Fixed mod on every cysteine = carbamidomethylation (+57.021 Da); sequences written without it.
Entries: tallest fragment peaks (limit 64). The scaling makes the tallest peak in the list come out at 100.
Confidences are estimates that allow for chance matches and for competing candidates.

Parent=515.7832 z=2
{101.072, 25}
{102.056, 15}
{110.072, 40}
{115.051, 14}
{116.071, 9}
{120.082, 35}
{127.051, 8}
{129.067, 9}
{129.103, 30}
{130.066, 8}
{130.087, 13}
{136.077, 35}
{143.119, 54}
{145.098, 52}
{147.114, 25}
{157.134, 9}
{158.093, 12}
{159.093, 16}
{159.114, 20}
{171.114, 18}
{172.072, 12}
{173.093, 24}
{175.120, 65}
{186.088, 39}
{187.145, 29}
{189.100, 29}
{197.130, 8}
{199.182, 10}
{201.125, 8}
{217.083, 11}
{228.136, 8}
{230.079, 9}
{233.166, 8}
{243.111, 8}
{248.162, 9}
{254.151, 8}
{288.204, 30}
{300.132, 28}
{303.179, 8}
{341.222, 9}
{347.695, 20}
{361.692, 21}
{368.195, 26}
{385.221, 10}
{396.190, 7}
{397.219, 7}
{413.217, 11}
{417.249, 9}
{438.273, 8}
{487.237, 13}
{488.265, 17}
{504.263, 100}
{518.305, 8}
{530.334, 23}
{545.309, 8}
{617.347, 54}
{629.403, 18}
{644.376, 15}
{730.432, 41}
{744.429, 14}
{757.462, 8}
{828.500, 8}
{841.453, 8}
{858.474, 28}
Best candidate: TANDVLEIR
Match confidence: 0.99
Modifications: none | Chemical formula: C43H75N13O16 | Theoretical neutral mass: 1029.5455 Da | Matched intensity: 23% | Protein: Pyruvate kinase (CDC19, P46614) | Position in protein: 221-229 | Protein's organism: Candida albicans
What each peak is: 175.12 (y1); 288.20 (y2); 417.25 (y3); 530.33 (y4); 629.40 (y5); 744.43 (y6); 858.47 (y7); 173.09 (b2); 158.09 (y1-NH3); 841.45 (y7-NH3); 145.10 (a2); 102.06 (imm(E))

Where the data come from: The sample was sourced from Candida albicans. Experimental condition: material: isolated mitochondria; extract: FASP trypsin digest. Digestion enzyme: trypsin. Precursors were fragmented using HCD; instrument: LTQ Orbitrap Elite.